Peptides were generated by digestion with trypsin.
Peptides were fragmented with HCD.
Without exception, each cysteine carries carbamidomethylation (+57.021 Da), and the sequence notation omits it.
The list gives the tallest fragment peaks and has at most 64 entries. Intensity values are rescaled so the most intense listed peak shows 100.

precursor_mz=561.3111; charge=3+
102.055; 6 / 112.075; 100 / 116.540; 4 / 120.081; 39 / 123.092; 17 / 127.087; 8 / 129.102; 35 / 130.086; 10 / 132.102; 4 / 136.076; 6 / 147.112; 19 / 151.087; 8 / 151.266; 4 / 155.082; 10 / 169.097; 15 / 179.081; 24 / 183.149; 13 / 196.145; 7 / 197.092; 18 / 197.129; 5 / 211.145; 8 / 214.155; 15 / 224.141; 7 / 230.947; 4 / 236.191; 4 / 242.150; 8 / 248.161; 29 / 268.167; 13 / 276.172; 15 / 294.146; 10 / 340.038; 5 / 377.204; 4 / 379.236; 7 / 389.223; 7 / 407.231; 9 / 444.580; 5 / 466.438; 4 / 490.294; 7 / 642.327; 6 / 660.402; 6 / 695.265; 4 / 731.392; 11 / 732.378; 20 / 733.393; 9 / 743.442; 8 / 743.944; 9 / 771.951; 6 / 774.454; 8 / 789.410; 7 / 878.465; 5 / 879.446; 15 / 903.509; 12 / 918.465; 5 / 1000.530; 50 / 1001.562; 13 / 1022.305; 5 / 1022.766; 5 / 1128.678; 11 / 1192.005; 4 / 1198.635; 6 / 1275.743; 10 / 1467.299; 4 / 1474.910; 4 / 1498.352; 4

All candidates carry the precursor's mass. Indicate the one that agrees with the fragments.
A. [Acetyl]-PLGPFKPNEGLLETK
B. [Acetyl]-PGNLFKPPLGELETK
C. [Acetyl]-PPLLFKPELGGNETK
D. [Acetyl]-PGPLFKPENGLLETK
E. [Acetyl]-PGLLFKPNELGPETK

Result: D, [Acetyl]-PGPLFKPENGLLETK. Matched b and y ions: 7 for A, 5 for B, 3 for C, 9 for D and 4 for E.

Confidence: confident, 99%
Peak labels: 102.055 [E immonium], 112.075 [a1], 120.081 [F immonium], 127.087 [internal GP-CO], 129.102 [y1-H2O], 130.086 [y1-NH3], 147.112 [y1], 155.082 [internal GP], 169.097 [a2], 179.081 [b2-H2O], 183.149 [internal PL-CO], 197.092 [b2], 211.145 [internal PL], 248.161 [y2], 268.167 [internal GPL], 276.172 [internal FK], 294.146 [b3], 377.204 [y3], 379.236 [a4], 389.223 [b4-H2O], 407.231 [b4], 490.294 [y4], 660.402 [y6], 1000.530 [y9]